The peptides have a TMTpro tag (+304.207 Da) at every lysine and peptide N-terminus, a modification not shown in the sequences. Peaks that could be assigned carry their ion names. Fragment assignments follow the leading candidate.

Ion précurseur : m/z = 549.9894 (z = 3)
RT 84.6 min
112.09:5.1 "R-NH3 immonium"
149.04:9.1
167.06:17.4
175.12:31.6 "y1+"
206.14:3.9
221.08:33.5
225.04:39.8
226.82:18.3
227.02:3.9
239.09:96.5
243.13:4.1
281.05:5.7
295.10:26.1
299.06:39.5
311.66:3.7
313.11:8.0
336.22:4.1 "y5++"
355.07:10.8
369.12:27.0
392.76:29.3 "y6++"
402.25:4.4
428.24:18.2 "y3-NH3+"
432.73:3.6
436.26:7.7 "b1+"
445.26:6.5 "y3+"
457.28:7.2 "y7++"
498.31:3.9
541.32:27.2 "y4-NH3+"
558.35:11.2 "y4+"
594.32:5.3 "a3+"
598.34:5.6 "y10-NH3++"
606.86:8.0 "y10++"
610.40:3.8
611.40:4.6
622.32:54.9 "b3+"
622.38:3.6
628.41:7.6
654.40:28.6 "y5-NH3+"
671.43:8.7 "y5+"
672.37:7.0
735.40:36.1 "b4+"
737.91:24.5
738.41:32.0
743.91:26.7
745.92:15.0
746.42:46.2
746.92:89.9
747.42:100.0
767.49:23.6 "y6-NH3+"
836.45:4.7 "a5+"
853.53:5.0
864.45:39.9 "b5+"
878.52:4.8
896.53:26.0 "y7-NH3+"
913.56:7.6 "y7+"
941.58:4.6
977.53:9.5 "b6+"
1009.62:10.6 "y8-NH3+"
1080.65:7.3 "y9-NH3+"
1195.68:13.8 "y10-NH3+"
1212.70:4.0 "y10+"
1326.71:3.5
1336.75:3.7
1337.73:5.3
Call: MDALELLINRR
Reliability: 0.99
Modifications: only the fixed ones
Formula: C65[13C]7H127N19[15N]2O20S
Precursor error: +0.1 ppm
Cleavages seen: 8 of 10
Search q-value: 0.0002

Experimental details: The digestion used trypsin. The mass spectrometer used for acquisition was Orbitrap Fusion Lumos.